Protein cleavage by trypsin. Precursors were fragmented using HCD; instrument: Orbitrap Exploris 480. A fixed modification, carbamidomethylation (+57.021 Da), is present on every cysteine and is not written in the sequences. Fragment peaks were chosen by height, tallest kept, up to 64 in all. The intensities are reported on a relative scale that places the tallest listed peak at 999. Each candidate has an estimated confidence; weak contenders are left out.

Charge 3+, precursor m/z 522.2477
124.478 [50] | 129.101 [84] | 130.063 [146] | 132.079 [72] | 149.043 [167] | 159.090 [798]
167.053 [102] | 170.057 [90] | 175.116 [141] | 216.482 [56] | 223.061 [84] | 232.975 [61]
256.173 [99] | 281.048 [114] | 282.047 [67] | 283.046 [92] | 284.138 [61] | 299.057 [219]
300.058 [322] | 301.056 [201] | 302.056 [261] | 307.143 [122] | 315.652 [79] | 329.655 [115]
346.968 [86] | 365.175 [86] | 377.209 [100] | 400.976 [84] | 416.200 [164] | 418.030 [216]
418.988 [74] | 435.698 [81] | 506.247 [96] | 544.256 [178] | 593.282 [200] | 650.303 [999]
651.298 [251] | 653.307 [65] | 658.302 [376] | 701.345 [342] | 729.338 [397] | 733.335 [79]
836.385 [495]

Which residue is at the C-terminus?
Arginine (R).

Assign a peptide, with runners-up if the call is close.
RVCQNAWGSETTR
Posterior probability: 99%

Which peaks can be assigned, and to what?
159.090 [imm(W)] | 175.116 [y1] | 256.173 [b2] | 329.655 [b5++] | 365.175 [b6++] | 377.209 [y3] | 416.200 [b3] | 506.247 [y4] | 544.256 [b4] | 593.282 [y5] | 650.303 [y6] | 658.302 [b5] | 701.345 [a6] | 729.338 [b6] | 836.385 [y7]

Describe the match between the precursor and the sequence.
A theoretical m/z of 522.2477 puts the error at 0.0 ppm.

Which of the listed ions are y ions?
y1, y3, y4, y5, y6 and y7.